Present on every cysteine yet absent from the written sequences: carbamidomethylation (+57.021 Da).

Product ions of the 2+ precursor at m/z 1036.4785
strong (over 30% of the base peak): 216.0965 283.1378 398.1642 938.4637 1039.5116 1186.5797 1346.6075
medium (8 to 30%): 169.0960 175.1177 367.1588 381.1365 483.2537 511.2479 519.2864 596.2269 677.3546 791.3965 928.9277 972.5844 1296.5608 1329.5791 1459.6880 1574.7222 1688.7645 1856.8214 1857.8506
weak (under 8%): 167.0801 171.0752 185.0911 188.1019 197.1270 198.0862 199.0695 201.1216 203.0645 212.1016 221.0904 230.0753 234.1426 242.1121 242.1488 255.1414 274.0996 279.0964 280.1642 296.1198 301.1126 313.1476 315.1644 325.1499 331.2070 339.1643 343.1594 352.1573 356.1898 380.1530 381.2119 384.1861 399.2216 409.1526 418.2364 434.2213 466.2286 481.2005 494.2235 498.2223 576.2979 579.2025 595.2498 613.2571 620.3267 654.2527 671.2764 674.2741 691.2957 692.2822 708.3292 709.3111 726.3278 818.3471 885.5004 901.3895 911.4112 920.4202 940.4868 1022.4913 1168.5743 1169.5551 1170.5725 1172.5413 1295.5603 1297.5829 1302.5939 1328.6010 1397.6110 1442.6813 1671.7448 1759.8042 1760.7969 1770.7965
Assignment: TNPANDICFTFNGTTSGVR
Probability correct: 99%
Elemental formula: C87H134N26O31S | Precursor mass error: -0.2 ppm | Bonds covered: 16 of 18 | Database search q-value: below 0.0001 | Protein's organism: Phaeodactylum tricornutum | Stretches of unproven order: T1-N2, G17-V18
Peak annotations: 169.0960 [PA internal], 175.1177 [y1], 188.1019 [a2], 198.0862 [b2-H2O], 199.0695 [b2-NH3], 212.1016 [NP internal], 216.0965 [b2], 230.0753 [ND internal], 283.1378 [NPA internal], 296.1198 [b3-NH3], 301.1126 [AND internal], 313.1476 [b3], 331.2070 [y3], 343.1594 [NDI internal], 356.1898 [a4], 367.1588 [b4-NH3], 384.1861 [b4], 398.1642 [PAND internal], 409.1526 [CFT internal], 418.2364 [y4], 481.2005 [b5-NH3], 498.2223 [b5], 511.2479 [y10-H2O^2], 519.2864 [y5], 595.2498 [b6-H2O], 596.2269 [b6-NH3], 613.2571 [b6], 620.3267 [y6], 671.2764 [PANDIC internal], 677.3546 [y7], 708.3292 [b7-H2O], 709.3111 [b7-NH3], 791.3965 [y8], 920.4202 [y17-NH3^2], 928.9277 [y17^2], 938.4637 [y9], 1022.4913 [y10-NH3], 1039.5116 [y10], 1168.5743 [y11-H2O], 1169.5551 [y11-NH3], 1186.5797 [y11], 1328.6010 [y12-H2O], 1329.5791 [y12-NH3], 1346.6075 [y12], 1459.6880 [y13], 1574.7222 [y14], 1671.7448 [y15-NH3], 1688.7645 [y15], 1759.8042 [y16], 1760.7969 [y16+i]

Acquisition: Origin (species): Phaeodactylum tricornutum. The sample: material: cells. The protease here was trypsin. Instrument used: Q Exactive Plus.